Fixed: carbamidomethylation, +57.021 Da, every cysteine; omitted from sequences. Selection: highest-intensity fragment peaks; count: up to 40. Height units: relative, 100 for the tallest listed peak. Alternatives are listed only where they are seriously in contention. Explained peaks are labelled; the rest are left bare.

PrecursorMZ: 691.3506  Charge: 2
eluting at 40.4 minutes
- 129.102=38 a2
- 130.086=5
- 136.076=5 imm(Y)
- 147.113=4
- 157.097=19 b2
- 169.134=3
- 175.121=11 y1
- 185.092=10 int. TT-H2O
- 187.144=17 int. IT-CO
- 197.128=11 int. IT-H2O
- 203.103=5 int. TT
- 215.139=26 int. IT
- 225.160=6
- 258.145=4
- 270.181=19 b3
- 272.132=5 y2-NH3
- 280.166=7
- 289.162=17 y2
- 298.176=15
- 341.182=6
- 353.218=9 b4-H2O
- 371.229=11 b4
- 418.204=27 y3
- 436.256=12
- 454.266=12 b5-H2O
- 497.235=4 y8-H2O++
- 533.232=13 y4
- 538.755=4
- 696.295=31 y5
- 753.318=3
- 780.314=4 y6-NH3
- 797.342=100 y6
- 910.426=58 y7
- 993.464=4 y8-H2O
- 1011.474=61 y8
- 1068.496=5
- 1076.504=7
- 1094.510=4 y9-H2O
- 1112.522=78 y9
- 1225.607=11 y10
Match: GVITTITYDENR (0.99)
Formula: C59H96N16O22
Theoretical neutral mass: 1380.6885 Da
Precursor mass error: -1.3 ppm
Backbone bonds with an ion: 10 of 11

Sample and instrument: Digestion of the proteins employed trypsin. These are HCD spectra acquired on Orbitrap Exploris 480.